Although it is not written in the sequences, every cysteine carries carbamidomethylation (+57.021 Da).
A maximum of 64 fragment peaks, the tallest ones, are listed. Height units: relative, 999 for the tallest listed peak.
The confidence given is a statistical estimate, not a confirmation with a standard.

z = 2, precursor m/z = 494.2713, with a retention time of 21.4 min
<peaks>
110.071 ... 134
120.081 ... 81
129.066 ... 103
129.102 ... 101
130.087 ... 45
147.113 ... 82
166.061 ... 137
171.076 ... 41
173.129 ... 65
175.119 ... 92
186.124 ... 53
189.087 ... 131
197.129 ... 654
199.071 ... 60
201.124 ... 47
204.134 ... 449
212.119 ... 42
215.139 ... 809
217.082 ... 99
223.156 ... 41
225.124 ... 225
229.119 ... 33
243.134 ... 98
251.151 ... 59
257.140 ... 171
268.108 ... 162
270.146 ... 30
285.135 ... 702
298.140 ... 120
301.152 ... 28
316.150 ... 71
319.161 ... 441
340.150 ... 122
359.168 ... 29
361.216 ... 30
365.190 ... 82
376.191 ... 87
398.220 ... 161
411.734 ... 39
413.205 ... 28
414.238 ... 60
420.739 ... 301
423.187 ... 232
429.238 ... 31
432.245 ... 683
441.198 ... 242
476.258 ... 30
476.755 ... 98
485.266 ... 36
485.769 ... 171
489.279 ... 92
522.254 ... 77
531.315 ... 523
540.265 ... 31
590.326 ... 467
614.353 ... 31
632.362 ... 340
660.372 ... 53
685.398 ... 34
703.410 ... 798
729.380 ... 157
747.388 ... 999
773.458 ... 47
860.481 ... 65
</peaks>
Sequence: FHLTIGGSR
How sure: almost certain, 99%
Competing matches: none found
Elemental formula: C44H70N14O12; Theoretical neutral mass: 986.5298 Da; Precursor error: -1.7 ppm; Share of listed intensity explained: 28%; Bond coverage: 6 of 8; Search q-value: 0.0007; Neutral mass: 986.528 Da; Residues whose order the peaks leave open: G6-S8
Peaks accounted for: y1 at 175.119, y4 at 376.191, y5 at 489.279, y6 at 590.326, y7 at 703.410, y8^2+ at 420.739, b2 at 285.135, b3 at 398.220, y4-NH3 at 359.168, y7-H2O at 685.398, y8-H2O^2+ at 411.734, a2 at 257.140, p-H2O^2+ at 485.266, immonium H at 110.071, immonium F at 120.081

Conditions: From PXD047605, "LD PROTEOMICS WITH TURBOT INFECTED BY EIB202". In terms of species, the sample is from Scophthalmus maximus. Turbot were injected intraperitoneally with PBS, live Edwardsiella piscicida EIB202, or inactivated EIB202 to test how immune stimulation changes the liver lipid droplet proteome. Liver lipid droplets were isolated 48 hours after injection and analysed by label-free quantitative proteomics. Recorded for this sample: material: liver lipid droplets; time: 48 hours post-injection; treatment: PBS injection (control). The protein sample was treated with trypsin for digestion. Measured on Q Exactive HF (HCD).